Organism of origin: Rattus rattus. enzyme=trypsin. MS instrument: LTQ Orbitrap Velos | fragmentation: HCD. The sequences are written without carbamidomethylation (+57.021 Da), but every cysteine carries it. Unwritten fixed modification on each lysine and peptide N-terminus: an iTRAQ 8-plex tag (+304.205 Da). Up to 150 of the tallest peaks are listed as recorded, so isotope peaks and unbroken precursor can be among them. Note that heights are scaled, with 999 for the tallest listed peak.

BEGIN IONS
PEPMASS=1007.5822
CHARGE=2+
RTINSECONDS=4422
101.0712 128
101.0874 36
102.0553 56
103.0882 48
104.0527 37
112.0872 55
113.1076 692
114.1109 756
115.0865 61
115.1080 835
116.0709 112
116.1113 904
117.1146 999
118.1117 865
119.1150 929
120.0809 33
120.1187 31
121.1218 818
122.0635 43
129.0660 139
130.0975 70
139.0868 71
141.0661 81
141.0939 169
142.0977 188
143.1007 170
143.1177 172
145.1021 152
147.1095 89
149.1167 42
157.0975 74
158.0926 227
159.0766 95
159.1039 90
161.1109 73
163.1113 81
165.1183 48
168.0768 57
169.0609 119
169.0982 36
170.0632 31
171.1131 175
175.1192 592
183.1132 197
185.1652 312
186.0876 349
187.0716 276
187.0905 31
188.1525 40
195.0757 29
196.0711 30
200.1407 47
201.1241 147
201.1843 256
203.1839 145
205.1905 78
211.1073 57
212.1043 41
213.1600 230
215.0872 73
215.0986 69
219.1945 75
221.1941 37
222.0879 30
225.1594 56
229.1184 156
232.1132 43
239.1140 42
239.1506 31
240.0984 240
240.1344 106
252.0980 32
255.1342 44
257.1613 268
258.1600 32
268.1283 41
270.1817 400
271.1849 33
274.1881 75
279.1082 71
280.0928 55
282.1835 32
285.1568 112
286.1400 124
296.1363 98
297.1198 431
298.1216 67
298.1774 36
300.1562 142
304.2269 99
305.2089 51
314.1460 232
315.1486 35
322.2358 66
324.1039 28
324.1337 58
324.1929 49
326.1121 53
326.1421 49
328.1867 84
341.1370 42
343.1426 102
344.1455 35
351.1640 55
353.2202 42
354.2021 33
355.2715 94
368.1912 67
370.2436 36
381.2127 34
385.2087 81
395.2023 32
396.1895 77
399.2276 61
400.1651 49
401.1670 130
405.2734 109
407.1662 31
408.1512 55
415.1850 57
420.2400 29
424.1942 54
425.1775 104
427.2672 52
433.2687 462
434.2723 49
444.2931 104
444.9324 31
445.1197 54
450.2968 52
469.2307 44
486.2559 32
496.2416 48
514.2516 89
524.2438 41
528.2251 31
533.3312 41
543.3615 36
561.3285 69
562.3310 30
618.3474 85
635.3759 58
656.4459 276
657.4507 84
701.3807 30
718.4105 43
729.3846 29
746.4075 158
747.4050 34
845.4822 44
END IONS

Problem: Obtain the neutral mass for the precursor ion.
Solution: In daltons, 2013.150, from (m/z − 1.00728) × 2.

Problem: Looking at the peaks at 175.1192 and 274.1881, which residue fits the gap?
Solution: Observed difference: 99.0689. Matching residue: valine (V). Residue mass: 99.0684.

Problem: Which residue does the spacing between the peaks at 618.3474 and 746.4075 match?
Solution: The step is 128.0601; glutamine (Q) has residue mass 128.0586 and matches it.

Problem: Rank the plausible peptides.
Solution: QQGQVLGEVDLVGIVR
Confidence: 99%

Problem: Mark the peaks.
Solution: immonium Q (101.07) | immonium E (102.06) | immonium R-NH3 (112.09) | tag reporter (113.11) | tag reporter (114.11) | tag reporter (115.11) | tag reporter (116.11) | tag reporter (117.11) | tag reporter (118.11) | tag reporter (119.12) | tag reporter (120.12) | tag reporter (121.12) | y(1)-NH3 (158.09) | y(1) (175.12) | y(2)-NH3 (257.16) | y(2)-NH3 isotope (258.16) | internal GEV-H2O (268.13) | internal VLG (270.18) | internal VLG isotope (271.18) | y(2) (274.19) | internal GQV (285.16) | internal GEV (286.14) | internal LGE (300.16) | intact tag (305.21) | internal QGQ (314.15) | internal QGQ isotope (315.15) | internal VDL (328.19) | internal EVD (344.15) | y(3)-NH3 (370.24) | internal DLVG (385.21) | internal VLGE (399.23) | internal GEVD (401.17) | a(1) (405.27) | y(4)-NH3 (427.27) | b(1) (433.27) | b(1) isotope (434.27) | y(4) (444.29) | a(2) (533.33) | y(5) (543.36) | b(2) (561.33) | b(2) isotope (562.33) | b(3) (618.35) | y(6) (656.45) | y(6) isotope (657.45) | y(14)-H2O++ (718.41) | b(4)-NH3 (729.38) | b(4) (746.41) | b(4) isotope (747.41) | b(5) (845.48)

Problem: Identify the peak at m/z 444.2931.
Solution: m/z 444.2931 represents y(4), namely the last 4 residues (GIVR), charge 1+.

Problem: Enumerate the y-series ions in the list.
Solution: y1, y2, y4, y5 and y6.